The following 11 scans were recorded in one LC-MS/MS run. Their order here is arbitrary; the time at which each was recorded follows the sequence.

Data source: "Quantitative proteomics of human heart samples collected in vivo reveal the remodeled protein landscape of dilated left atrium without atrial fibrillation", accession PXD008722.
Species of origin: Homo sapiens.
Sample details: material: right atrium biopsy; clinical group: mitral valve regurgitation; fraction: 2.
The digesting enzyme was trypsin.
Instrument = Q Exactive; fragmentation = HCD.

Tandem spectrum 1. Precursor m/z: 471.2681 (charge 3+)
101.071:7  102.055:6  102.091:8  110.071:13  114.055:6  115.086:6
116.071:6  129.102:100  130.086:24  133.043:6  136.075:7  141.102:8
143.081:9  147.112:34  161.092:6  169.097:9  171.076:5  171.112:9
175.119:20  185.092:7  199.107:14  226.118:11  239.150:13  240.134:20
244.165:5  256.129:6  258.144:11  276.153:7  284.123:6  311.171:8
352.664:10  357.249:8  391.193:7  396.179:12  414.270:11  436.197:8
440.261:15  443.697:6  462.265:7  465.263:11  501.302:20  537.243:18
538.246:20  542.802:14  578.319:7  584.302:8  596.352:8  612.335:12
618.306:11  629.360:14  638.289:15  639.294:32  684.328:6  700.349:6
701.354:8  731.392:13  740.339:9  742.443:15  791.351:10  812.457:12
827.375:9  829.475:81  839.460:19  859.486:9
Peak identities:
y1-H2O	129.102
y1	147.112
y1-NH3	130.086
b2-NH3	240.134
y9++	542.802
b2-H2O	239.150
y6	731.392
y5	618.306
prec-H2O+++	465.263
y2-H2O	258.144
y7	859.486
b3-NH3	311.171
y2	276.153
a1	101.071
y10++	578.319
imm. E	102.055
Peptide: QKAPQKLNVEEK
Estimated confidence: 0.99
Alternatives: none
Elution time: 10.2 minutes

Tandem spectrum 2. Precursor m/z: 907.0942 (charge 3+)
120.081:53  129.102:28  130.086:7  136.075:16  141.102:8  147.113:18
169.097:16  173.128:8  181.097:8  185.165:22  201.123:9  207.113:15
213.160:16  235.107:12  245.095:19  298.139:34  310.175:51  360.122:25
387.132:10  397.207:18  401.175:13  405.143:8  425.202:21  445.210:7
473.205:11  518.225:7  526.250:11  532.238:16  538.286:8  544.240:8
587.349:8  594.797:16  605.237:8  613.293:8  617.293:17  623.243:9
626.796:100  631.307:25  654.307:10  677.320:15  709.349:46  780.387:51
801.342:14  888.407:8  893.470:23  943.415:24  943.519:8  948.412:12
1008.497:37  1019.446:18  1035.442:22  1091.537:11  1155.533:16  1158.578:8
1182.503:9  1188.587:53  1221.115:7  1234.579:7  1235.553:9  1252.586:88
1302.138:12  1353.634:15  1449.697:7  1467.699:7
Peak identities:
y11++	626.796
y11	1252.586
y11-CH4SO	1188.587
imm. F	120.081
y2	310.175
y7	780.387
y6	709.349
y9	1008.497
internal-PAE	298.139
y1-H2O	129.102
internal-PM[Oxidation]D	360.122
b6	631.307
y8	893.470
b9	1035.442
y3	425.202
internal-PM[Oxidation]	245.095
internal-PAEV	397.207
y1	147.113
imm. Y	136.075
y10	1155.533
internal-PA	169.097
b5	532.238
y11-CH4SO++	594.797
y12	1353.634
y12++	677.320
a2	207.113
b2	235.107
internal-PAEVE	526.250
internal-PM[Oxidation]DL	473.205
y10-CH4SO	1091.537
internal-PAEVEQ	654.307
internal-EQM[Oxidation]-H2O	387.132
b10	1182.503
internal-PA-CO	141.102
y4	538.286
internal-PM[Oxidation]DLA	544.240
internal-EQM[Oxidation]	405.143
b8	888.407
b6-H2O	613.293
y1-NH3	130.086
y11-H2O	1234.579
Peptide: FSPAEVEQM[Oxidation]FALTPM[Oxidation]DLAGNIDYK
Estimated confidence: 0.99
Alternatives: none
Elution time: 56.1 minutes

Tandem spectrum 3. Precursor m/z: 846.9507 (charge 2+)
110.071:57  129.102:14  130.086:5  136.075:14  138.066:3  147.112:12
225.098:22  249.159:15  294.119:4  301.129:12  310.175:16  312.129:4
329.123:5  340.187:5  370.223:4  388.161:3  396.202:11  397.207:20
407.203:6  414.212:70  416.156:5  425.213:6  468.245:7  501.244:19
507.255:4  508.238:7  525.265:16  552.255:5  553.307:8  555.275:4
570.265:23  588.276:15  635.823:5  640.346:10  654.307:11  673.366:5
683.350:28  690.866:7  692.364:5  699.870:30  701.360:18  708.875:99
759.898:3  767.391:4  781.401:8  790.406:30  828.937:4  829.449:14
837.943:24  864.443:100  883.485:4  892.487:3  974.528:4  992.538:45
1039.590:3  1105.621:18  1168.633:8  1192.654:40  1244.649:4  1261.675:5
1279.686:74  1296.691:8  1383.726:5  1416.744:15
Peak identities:
y7	864.443
y12++	708.875
y11	1279.686
b3	414.212
imm. H	110.071
y8	992.538
y10	1192.654
y12-H2O++	699.870
y13++	790.406
b6-H2O	683.350
prec-H2O++	837.943
b5-H2O	570.265
internal-HS	225.098
y3	397.207
b4	501.244
y9	1105.621
b6	701.360
y2	310.175
y4	525.265
b5	588.276
y12	1416.744
a2	249.159
y1-H2O	129.102
b7	829.449
imm. Y	136.075
y1	147.112
internal-YH	301.129
y5	654.307
b3-H2O	396.202
y11++	640.346
y13-H2O++	781.401
b11	1296.691
b10	1168.633
internal-PLEQ	468.245
y4-NH3	508.238
internal-HSSI	425.213
y1-NH3	130.086
internal-PLE	340.187
y11-H2O	1261.675
a6	673.366
b12++	692.364
b12	1383.726
y4-H2O	507.255
y8-H2O	974.528
internal-HSS-H2O	294.119
internal-PLEQS	555.275
internal-HSS	312.129
y6	767.391
b9	1039.590
internal-YHS	388.161
Peptide: IYHSSIKPLEQSYK
Estimated confidence: 0.99
Alternatives: none
Elution time: 23.4 minutes

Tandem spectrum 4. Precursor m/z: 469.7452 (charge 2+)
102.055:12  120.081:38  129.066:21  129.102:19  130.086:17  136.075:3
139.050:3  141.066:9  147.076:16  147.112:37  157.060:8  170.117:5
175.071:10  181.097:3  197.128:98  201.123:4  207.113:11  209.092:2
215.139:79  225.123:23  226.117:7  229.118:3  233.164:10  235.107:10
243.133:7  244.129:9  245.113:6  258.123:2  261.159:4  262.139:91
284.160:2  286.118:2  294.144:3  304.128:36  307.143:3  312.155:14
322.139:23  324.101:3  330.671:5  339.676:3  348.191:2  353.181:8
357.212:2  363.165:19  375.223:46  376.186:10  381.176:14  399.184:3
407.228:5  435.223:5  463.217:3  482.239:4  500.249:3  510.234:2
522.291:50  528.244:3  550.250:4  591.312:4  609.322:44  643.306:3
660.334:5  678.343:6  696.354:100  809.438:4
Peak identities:
y6	696.354
y2	262.139
a2	215.139
y4	522.291
y3	375.223
y5	609.322
imm. F	120.081
y1	147.112
internal-SSF-H2O	304.128
internal-SSF	322.139
b2-H2O	225.123
y1-H2O	129.102
y1-NH3	130.086
internal-SS-CO	147.076
b3-H2O	312.155
a1	102.055
internal-SF-CO	207.113
internal-SF	235.107
internal-FI-CO	233.164
internal-SS	175.071
internal-FID	376.186
y2-H2O	244.129
internal-SS-H2O	157.060
b2	243.133
y2-NH3	245.113
y6-H2O	678.343
internal-LSSF	435.223
internal-LS	201.123
y7	809.438
internal-FI	261.159
y5-H2O	591.312
internal-SFID	463.217
y6-H2O++	339.676
b4-H2O	399.184
internal-ID	229.118
y3-H2O	357.212
internal-SFI	348.191
Peptide: ELSSFIDK
Estimated confidence: 0.99
Alternatives: none
Elution time: 32.2 minutes

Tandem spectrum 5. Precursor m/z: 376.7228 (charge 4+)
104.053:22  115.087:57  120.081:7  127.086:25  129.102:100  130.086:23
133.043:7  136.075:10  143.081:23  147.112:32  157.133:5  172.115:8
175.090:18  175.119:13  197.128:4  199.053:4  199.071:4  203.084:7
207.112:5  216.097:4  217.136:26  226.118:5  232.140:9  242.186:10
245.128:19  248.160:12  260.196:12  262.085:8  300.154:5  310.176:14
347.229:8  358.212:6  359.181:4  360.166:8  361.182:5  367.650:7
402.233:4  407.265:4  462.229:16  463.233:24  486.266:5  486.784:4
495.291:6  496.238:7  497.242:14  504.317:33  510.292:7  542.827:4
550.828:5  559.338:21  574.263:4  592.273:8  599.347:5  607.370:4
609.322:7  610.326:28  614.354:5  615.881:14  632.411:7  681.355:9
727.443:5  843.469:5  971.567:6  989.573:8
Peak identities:
y1-H2O	129.102
a2	115.087
y4	504.317
y1	147.112
b2	143.081
y1-NH3	130.086
imm. M	104.053
y9++	559.338
y10++	615.881
y2	260.196
y2-H2O	242.186
y8	989.573
y5	632.411
imm. F	120.081
y8-H2O	971.567
internal-PFI	358.212
y8++	495.291
internal-KDNK	486.266
y9-NH3++	550.828
y3	407.265
y10-NH3++	607.370
Peptide: AAMLKDNKKPFIK
Estimated confidence: 0.99
Alternatives: none
Elution time: 15.3 minutes

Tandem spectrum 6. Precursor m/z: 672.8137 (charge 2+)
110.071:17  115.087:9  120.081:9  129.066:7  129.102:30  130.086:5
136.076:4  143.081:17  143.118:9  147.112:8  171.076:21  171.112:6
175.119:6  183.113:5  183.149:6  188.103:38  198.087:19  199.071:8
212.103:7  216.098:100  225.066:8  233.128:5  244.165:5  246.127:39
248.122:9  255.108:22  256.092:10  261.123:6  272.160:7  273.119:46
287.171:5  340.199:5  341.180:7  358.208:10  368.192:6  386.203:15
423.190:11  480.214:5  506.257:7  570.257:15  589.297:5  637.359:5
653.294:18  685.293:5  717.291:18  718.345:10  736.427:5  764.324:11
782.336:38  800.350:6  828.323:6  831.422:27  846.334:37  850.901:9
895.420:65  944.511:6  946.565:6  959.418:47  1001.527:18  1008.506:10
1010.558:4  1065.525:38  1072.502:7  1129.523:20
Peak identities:
b2	216.098
y7-CH4SO	895.420
y7	959.418
b3	273.119
y6-CH4SO	782.336
y9-CH4SO	1065.525
a2	188.103
y6	846.334
y1-H2O	129.102
b3-H2O	255.108
y9	1129.523
b2-H2O	198.087
y5	717.291
y5-CH4SO	653.294
y4	570.257
b4	386.203
y3	423.190
a4	358.208
y8-CH4SO	1008.506
b3-NH3	256.092
imm. F	120.081
internal-GI-CO	143.118
b2-NH3	199.071
y1	147.112
y4-CH4SO	506.257
internal-TGI	272.160
y8	1072.502
y6-H2O	828.323
internal-GI	171.112
b4-H2O	368.192
y1-NH3	130.086
y7++	480.214
Peptide: NTGIIEM[Oxidation]FM[Oxidation]EK
Estimated confidence: 0.99
Alternatives: none
Elution time: 39.1 minutes

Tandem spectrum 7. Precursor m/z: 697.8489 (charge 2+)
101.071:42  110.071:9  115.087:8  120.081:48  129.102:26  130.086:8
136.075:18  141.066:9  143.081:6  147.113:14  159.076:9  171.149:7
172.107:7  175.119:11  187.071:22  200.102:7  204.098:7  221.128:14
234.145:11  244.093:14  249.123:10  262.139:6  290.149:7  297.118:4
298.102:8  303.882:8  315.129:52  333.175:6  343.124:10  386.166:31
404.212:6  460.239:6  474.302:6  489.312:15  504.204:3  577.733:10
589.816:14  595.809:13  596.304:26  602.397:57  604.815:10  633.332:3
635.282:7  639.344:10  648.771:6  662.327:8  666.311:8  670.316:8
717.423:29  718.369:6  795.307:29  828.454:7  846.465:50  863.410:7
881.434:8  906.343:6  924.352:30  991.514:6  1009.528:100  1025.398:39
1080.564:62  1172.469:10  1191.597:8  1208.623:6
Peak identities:
y8	1009.528
y9	1080.564
y5	602.397
b3	315.129
y7	846.465
imm. Q	101.071
b4	386.166
y6	717.423
y10-NH3++	596.304
y1-H2O	129.102
b2	187.071
imm. Y	136.075
y4	489.312
internal-DQ	244.093
y1	147.113
y10-H2O++	595.809
y2	234.145
y10++	604.815
a2	159.076
y1-NH3	130.086
y10-NH3	1191.597
b3-NH3	298.102
y11++	662.327
y7-H2O	828.454
internal-QA-CO	172.107
internal-QA	200.102
y10	1208.623
y8-H2O	991.514
b3-H2O	297.118
Peptide: ADQAYEDIRVSK
Estimated confidence: 0.99
Alternatives: none
Elution time: 23.2 minutes

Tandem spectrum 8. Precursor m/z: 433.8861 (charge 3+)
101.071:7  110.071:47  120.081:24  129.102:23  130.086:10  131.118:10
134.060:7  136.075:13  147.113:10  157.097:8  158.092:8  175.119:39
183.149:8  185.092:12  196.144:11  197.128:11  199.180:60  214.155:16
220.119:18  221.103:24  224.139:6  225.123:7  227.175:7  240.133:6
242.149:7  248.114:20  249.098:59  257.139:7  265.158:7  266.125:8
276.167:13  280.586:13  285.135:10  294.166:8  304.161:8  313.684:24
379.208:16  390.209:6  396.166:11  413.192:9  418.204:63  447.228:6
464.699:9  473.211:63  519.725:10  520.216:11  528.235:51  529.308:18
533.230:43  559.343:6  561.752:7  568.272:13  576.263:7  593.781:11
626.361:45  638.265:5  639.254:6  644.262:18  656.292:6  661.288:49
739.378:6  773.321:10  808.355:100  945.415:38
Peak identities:
y7	808.355
y4	418.204
y8++	473.211
a2	199.180
y9-H2O++	528.235
y6	661.288
imm. H	110.071
y5	533.230
y1	175.119
y8	945.415
imm. F	120.081
y6-NH3	644.262
internal-LQ-CO	214.155
internal-LQH	379.208
y7-NH3++	396.166
y10++	593.781
internal-HF	285.135
y8-NH3++	464.699
internal-QHF	413.192
internal-QH	266.125
y1-NH3	158.092
y2	304.161
internal-HF-CO	257.139
imm. Q	101.071
b2	227.175
internal-LQ	242.149
Peptide: LLQHFQDGGER
Estimated confidence: 0.99
Alternatives: none
Elution time: 18.9 minutes

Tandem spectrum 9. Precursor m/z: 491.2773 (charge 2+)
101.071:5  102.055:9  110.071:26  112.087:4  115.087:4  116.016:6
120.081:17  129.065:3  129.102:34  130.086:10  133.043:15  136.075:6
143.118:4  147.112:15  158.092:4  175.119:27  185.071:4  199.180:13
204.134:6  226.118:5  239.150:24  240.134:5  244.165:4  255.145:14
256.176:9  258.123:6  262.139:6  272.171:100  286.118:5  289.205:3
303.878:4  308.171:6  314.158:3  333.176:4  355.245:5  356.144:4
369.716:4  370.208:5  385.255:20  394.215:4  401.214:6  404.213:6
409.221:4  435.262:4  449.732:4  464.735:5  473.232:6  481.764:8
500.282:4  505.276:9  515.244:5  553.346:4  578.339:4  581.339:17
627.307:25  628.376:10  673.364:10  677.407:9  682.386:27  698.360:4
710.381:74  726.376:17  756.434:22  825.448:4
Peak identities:
y2	272.171
b6	710.381
a6	682.386
y1	175.119
y5	627.307
b2-NH3	239.150
b5	581.339
y6	726.376
y2-NH3	255.145
b2	256.176
imm. E	102.055
y3	401.214
b3	355.245
imm. R-NH3	112.087
y1-NH3	158.092
a5	553.346
internal-PEE	356.144
y5++	314.158
Peptide: VRVPEEPR
Estimated confidence: 0.99
Alternatives: none
Elution time: 15.5 minutes

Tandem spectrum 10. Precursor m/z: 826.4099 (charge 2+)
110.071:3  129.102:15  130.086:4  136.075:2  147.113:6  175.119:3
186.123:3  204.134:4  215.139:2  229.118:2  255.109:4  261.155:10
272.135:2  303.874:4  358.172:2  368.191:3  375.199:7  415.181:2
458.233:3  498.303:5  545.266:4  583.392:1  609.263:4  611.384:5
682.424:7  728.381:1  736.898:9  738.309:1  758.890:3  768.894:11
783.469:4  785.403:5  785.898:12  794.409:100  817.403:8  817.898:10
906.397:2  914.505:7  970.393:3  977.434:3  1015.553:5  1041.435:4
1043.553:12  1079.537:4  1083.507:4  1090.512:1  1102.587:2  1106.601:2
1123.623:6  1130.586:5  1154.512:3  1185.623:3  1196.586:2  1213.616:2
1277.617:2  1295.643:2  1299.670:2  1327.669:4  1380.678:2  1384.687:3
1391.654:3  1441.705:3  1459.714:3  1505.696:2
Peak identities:
prec-CH4SO++	794.409
y1-H2O	129.102
b9	1043.553
y14++	768.894
y3	261.155
prec-NH3++	817.898
y14-CH4SO++	736.898
prec-H2O++	817.403
y4	375.199
b6	682.424
b8	914.505
y1	147.113
b5	611.384
a9	1015.553
b10	1130.586
b4	498.303
b7	783.469
y2	204.134
y6	609.263
y6-CH4SO	545.266
b12-CH4SO	1327.669
y1-NH3	130.086
b2-NH3	255.109
y10	1041.435
y2-H2O	186.123
y10-CH4SO	977.434
y11	1154.512
b14-CH4SO	1441.705
b3-NH3	368.191
y9	970.393
b12	1391.654
y5-CH4SO	458.233
b13-CH4SO	1384.687
b2	272.135
b14	1505.696
b11-CH4SO	1213.616
y4-NH3	358.172
b11	1277.617
a10	1102.587
y9-CH4SO	906.397
y13	1380.678
y11-CH4SO	1090.512
y7	738.309
a5	583.392
Peptide: DRLLLATMESM[Oxidation]NGGK
Estimated confidence: 0.99
Alternatives: none
Elution time: 36.2 minutes

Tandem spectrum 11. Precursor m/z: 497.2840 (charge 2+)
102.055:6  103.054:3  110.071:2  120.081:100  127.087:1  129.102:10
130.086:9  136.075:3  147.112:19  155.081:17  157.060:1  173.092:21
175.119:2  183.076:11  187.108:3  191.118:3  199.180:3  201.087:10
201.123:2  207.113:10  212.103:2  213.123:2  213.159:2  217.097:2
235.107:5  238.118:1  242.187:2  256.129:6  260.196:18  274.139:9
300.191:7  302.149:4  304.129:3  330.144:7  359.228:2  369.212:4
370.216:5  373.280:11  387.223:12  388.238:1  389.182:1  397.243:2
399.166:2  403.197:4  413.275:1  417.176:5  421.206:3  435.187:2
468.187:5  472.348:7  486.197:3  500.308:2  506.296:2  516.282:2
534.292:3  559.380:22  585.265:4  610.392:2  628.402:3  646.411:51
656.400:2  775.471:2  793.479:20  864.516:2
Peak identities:
imm. F	120.081
y6	646.411
y5	559.380
a2	173.092
y7	793.479
y1	147.112
y2	260.196
internal-SSVI	387.223
y3	373.280
b2-H2O	183.076
b2	201.087
y1-H2O	129.102
internal-FS-CO	207.113
y1-NH3	130.086
internal-SSV	274.139
internal-SVI	300.191
b3-H2O	330.144
y4	472.348
internal-SSV-H2O	256.129
a1	102.055
internal-FS	235.107
b4-H2O	417.176
internal-SV	187.108
internal-FSSV	421.206
y6-H2O	628.402
y8	864.516
y7-H2O	775.471
y2-H2O	242.187
b4	435.187
y7++	397.243
internal-FS-H2O	217.097
internal-VI	213.159
internal-SVII	413.275
y7-H2O++	388.238
Peptide: EAFSSVIIK
Estimated confidence: 0.99
Alternatives: none
Elution time: 37.7 minutes